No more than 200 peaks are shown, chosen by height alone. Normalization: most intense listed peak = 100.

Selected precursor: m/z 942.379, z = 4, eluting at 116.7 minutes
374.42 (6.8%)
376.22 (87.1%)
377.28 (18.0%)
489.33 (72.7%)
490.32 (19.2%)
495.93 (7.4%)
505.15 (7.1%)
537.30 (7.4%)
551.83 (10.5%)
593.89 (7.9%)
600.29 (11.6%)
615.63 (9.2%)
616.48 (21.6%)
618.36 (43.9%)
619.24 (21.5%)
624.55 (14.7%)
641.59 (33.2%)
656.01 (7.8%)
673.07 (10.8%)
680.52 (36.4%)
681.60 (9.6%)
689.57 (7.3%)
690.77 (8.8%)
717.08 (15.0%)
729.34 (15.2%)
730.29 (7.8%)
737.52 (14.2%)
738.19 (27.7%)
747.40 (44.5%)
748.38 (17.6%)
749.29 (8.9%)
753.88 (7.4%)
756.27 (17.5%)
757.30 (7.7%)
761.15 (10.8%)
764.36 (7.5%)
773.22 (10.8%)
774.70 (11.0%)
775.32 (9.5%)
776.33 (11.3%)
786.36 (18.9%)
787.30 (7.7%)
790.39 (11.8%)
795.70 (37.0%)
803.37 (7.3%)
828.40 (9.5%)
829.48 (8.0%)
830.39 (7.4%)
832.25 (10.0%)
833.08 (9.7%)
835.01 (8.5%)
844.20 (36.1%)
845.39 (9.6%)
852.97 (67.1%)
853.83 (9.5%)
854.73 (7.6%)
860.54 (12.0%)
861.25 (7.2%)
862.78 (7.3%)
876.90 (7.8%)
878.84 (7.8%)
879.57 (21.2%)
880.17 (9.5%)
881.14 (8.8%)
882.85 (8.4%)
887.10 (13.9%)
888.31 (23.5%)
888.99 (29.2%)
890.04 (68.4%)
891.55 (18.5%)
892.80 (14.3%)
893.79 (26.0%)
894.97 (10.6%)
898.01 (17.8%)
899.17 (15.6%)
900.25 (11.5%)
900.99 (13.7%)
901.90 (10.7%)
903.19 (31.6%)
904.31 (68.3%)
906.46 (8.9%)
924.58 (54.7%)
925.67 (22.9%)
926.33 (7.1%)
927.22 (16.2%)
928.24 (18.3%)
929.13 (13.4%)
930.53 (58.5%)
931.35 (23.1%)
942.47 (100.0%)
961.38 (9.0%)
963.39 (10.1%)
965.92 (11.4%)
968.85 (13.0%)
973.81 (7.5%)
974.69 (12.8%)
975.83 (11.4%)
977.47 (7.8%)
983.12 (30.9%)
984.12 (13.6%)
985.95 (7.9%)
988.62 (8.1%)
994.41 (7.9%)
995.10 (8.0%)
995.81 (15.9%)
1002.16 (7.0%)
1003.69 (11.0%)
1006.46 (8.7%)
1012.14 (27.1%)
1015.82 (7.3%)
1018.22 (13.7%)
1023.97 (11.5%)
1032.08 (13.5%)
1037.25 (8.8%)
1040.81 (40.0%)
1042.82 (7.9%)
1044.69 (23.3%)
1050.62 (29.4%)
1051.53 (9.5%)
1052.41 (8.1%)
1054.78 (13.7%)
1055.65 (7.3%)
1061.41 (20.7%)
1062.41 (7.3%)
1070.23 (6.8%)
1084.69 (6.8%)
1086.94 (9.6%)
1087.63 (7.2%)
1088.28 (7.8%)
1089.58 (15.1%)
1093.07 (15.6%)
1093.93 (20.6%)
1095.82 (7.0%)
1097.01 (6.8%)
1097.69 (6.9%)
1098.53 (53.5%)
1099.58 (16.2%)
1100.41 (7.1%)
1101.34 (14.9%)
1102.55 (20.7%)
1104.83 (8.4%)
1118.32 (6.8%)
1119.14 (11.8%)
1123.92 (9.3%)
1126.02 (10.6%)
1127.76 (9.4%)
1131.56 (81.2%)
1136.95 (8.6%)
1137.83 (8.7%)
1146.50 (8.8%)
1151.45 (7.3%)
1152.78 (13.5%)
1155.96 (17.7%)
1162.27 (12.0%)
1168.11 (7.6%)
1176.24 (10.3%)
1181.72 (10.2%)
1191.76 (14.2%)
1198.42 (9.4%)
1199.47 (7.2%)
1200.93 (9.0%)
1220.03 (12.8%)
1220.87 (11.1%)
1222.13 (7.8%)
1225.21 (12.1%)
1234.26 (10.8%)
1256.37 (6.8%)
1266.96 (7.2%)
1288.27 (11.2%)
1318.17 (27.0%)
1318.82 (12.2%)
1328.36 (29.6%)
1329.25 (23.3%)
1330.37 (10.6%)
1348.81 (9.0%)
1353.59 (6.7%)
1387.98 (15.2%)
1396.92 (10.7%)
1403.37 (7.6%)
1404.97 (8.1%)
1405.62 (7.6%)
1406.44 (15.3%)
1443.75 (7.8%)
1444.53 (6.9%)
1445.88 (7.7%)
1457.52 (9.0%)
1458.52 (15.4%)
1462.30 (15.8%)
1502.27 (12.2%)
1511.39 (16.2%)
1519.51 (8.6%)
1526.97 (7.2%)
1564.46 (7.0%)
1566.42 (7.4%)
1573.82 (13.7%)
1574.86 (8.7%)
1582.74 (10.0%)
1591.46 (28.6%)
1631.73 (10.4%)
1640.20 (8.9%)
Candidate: [+229.1629]-YTFDFS[+79.9663]EEEDDDADDDDDDNNDLEELK[+229.1629] (0.75) or [+229.1629]-YT[+79.9663]FDFSEEEDDDADDDDDDNNDLEELK[+229.1629] (0.10)
Same sequence; the site is what is uncertain.
Source protein: DNA topoisomerase 2-beta (TOP2B, Q02880) | Position in protein: 1370-1396 | Taxon: Homo sapiens
Fragment ions, taking the likeliest candidate: y1+ (376.22) | y2+ (489.33) | y13++ (890.04) | y4+ (747.40) | y3+ (618.36) | y16++ (1040.81) | y15++ (983.12) | b8+ (1328.36) | b8+ isotope (1329.25) | y3+ isotope (619.24) | y2+ isotope (490.32) | y1+ isotope (377.28) | y4+ isotope (748.38) | b4+ (756.27) | y7+ (1089.58) | y19++ (1220.03) | y5+ (860.54) | b9+ (1457.52) | b22-H3PO4++ (1404.97) | b4+ isotope (757.30) | y4++ (374.42) | b6+ (1070.23) | b17-H3PO4++ (1118.32)

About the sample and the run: The sample was taken from Homo sapiens. Recorded for this sample: strain: HEK293T; material: cells; extract: phosphopeptide enrichment (Fe-NTA); fraction: 3. The digest was prepared with trypsin. The measurements used Orbitrap Fusion Lumos as the mass spectrometer and CID for fragmentation. Fragments were measured at unit resolution, so match them within 0.5 m/z.